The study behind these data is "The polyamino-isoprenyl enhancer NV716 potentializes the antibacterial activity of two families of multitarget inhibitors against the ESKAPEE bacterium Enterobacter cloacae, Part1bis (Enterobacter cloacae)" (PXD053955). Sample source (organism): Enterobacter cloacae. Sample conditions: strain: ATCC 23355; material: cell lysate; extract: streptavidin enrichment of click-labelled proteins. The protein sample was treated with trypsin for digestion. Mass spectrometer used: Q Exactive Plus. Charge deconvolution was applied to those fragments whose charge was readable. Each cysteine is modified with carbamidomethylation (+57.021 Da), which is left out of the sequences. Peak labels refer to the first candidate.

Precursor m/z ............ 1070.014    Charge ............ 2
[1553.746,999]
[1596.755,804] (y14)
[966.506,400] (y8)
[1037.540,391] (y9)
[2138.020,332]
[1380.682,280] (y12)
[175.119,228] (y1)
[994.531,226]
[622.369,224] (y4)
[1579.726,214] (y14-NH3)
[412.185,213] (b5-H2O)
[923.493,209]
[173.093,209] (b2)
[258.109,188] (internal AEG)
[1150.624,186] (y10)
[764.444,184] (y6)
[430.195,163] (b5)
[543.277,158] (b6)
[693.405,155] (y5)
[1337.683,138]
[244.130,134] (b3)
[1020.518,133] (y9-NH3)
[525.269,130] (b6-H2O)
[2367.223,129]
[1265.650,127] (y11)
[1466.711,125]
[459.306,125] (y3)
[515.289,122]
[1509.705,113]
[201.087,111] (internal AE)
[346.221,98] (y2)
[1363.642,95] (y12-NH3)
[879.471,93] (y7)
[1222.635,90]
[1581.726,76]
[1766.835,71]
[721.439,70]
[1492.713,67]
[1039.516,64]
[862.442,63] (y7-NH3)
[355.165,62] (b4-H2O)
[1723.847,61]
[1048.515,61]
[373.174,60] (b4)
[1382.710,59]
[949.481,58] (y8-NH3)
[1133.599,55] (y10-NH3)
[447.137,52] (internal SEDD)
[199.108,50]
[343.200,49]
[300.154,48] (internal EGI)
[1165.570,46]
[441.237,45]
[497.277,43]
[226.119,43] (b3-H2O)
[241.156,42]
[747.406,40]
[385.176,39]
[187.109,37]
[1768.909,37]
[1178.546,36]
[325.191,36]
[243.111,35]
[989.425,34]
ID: TAAEGISEDDLASDAAYLK[Carbamyl]R
Confidence: good
Other possibilities: none close
Chemical formula: C89H143N25O36
Theoretical neutral mass: 2138.0128 Da
Share of listed intensity explained: 60%
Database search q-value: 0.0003
Protein: Ribonuclease G (rnG, A0A6S5JRH5)
Protein positions: 172-191
Taxon: Enterobacter cloacae
Order not fixed by the main ion series: T1-A2, S7-E8